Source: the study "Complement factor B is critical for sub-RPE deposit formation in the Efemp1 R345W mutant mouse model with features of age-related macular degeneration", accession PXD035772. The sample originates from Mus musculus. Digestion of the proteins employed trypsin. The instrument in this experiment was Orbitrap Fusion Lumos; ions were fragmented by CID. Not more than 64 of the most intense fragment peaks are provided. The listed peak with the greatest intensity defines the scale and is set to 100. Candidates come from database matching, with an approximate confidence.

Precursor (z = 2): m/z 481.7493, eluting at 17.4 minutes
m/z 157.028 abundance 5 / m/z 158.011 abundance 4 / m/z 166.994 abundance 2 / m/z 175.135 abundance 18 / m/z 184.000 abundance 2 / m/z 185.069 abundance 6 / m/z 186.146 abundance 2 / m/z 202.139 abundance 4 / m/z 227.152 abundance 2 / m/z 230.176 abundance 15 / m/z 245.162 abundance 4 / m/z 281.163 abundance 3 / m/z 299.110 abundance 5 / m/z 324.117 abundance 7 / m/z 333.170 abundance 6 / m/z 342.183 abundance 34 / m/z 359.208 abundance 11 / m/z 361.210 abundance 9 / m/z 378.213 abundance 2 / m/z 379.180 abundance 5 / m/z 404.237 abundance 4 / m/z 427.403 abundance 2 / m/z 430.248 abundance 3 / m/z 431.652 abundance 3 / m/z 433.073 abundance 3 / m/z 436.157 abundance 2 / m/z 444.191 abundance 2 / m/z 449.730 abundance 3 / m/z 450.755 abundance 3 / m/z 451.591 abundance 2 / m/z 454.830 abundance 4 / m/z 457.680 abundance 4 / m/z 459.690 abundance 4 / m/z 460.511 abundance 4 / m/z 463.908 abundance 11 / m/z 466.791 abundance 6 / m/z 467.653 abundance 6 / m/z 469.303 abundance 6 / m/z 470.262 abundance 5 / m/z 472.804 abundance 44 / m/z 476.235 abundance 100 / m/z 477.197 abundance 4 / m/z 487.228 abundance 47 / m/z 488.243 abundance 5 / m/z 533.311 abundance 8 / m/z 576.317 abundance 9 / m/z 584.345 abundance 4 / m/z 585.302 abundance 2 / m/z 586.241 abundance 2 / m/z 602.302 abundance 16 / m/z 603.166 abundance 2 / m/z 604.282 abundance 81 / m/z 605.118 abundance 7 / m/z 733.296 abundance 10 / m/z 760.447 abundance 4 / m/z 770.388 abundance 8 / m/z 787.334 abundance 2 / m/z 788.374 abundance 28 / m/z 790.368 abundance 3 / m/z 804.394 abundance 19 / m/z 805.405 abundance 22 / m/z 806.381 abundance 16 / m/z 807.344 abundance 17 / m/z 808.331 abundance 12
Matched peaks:
476.24  b2
604.28  b4
342.18  y3-17
788.37  b6
602.30  y6
359.21  y3
361.21  b1
770.39  b6-18
430.25  y4
Possible sequences: {"[TMT6plex]-MDGAPSR": 0.99}
Mass error: -1.4 ppm
Cleavages seen: 5 of 6
From protein: Polypyrimidine tract-binding protein 2 (Ptbp2, Q91Z31)
Location: 53-59
Taxon: Mus musculus
Neutral mass: 961.484 Da